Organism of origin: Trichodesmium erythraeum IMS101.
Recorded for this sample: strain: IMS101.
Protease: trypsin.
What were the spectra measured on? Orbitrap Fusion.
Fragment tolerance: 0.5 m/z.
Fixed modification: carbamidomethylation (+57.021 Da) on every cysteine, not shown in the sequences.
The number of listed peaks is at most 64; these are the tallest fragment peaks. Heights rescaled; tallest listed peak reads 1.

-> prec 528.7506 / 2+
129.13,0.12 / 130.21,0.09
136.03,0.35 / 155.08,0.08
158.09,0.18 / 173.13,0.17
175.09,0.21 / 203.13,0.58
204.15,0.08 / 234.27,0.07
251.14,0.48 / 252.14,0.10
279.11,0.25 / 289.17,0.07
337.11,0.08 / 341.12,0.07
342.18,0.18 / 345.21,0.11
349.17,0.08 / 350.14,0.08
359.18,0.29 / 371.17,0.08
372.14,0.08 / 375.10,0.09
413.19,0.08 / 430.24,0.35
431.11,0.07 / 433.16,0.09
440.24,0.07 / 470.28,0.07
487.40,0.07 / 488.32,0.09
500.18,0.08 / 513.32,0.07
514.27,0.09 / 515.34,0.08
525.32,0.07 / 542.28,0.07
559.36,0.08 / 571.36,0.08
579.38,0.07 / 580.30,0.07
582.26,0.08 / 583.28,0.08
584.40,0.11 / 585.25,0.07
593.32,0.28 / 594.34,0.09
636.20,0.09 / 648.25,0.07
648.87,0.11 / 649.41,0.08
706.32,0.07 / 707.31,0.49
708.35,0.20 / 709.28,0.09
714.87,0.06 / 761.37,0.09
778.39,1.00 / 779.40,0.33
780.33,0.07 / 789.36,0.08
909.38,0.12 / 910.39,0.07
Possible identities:
1) FMANYAPSR - 0.99
Modified residues: none
Chemical formula: C47H69N13O13S
Calculated mass: 1055.4859 Da
Mass error: +0.8 ppm
Explained intensity: 56%
Bonds covered: 7 of 8
Species: Trichodesmium erythraeum
Precursor neutral mass: 1055.487 Da
Fragment annotation: Y immonium at 136.03, y1-NH3 at 158.09, y1 at 175.09, a2 at 251.14, b2 at 279.11, y3-H2O at 341.12, y3-NH3 at 342.18, b3 at 350.14, y3 at 359.18, y4-NH3 at 413.19, y4 at 430.24, y4 13C at 431.11, y5 at 593.32, y5 13C at 594.34, y6 at 707.31, y6 13C at 708.35, y7-NH3 at 761.37, y7 at 778.39, y7 13C at 779.40, y8 at 909.38, y8 13C at 910.39